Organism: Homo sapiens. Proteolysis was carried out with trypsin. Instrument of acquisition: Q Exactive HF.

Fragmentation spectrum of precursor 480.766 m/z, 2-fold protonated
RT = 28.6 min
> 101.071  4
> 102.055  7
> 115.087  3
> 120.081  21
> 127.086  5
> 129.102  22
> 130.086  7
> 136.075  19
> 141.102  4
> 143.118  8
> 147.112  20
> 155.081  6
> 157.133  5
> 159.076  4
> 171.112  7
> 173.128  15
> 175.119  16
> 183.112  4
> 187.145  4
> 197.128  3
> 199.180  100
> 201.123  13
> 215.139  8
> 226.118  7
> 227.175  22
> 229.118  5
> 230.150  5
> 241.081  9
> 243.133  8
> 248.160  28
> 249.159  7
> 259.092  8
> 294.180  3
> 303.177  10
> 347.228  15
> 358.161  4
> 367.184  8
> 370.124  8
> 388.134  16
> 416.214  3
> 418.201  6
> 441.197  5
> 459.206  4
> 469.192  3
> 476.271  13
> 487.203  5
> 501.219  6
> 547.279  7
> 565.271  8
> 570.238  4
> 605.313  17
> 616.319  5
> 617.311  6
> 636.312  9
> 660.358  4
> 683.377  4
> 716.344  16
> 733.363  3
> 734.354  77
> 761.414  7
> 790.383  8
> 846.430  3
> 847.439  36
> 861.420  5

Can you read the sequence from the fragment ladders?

The precursor at m/z 480.766, charge 2+, has a neutral mass of 959.517 Da.

y ladder (C-terminus first), start = water + proton (19.018):
y1 147.112: +128.094 = K
y2 248.160: +101.048 = T
y3 347.228: +99.068 = V
y4 476.271: +129.043 = E
y5 605.313: +129.042 = E
y6 734.354: +129.041 = a mass that would fit E
y7 847.439: +113.085 = L/I
Going from the last y ion to the whole peptide (MH+): 113.09 = L/I

What the steps support is LL<gap 129.041>EEVTK; they leave the rest open. Mass does not tell L from I, so L stands for either.

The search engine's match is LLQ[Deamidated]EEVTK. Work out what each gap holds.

Q[Deamidated] accounts for the 129.041 gap (calc. 129.043).
Calculated mass 959.518 Da; observed 959.517 Da.

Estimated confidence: almost certain, 99%
Ions assigned:
- immonium E, 102.06
- y1-18, 129.10
- y1-17, 130.09
- y1, 147.11
- int. VT-28, 173.13
- int. VT-18, 183.11
- a2, 199.18
- int. VT, 201.12
- int. LQ[Deamidated]-28, 215.14
- b2, 227.18
- int. EV, 229.12
- y2-18, 230.15
- int. Q[Deamidated]E-18, 241.08
- int. LQ[Deamidated], 243.13
- y2, 248.16
- int. Q[Deamidated]E, 259.09
- y3, 347.23
- int. EEV, 358.16
- int. Q[Deamidated]EE-18, 370.12
- int. Q[Deamidated]EE, 388.13
- int. EEVT, 459.21
- y4, 476.27
- int. Q[Deamidated]EEV, 487.20
- int. LQ[Deamidated]EE, 501.22
- y5, 605.31
- y6-18, 716.34
- y6, 734.35
- y7, 847.44